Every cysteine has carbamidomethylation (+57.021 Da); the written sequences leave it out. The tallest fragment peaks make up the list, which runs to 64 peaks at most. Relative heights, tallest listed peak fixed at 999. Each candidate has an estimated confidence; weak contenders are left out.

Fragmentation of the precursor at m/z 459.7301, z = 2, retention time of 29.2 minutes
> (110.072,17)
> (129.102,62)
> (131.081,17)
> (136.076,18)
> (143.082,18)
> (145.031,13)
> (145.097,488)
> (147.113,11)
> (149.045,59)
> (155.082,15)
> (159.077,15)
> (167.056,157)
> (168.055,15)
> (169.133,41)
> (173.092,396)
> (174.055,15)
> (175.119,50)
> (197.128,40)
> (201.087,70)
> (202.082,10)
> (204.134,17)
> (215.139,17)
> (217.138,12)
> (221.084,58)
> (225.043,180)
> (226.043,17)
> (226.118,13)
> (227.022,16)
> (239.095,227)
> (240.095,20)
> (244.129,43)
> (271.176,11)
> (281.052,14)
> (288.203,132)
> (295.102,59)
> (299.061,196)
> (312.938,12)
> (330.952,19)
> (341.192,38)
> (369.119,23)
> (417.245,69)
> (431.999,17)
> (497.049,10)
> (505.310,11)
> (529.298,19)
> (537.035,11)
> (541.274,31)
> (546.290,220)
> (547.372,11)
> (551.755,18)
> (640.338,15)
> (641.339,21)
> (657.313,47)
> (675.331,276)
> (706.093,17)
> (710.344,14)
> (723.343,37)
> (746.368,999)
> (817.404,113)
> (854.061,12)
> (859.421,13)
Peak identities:
- 143.082: internal AA
- 145.097: a2
- 155.082: b2-18
- 173.092: b2
- 175.119: y1
- 201.087: internal AE
- 226.118: b3-18
- 244.129: b3
- 271.176: y2-17
- 288.203: y2
- 417.245: y3
- 546.290: y4
- 657.313: y5-18
- 675.331: y5
- 746.368: y6
- 817.404: y7
Top hit: TAAEEELR (secure, 99%)
PTMs: none
Monoisotopic mass: 917.4454 Da
Bond coverage: 7 of 7
Protein's organism: Homo sapiens
Precursor neutral mass: 917.446 Da
Residues the ladder does not order: none

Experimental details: This sample is of Homo sapiens origin. Precursor fragmentation: HCD.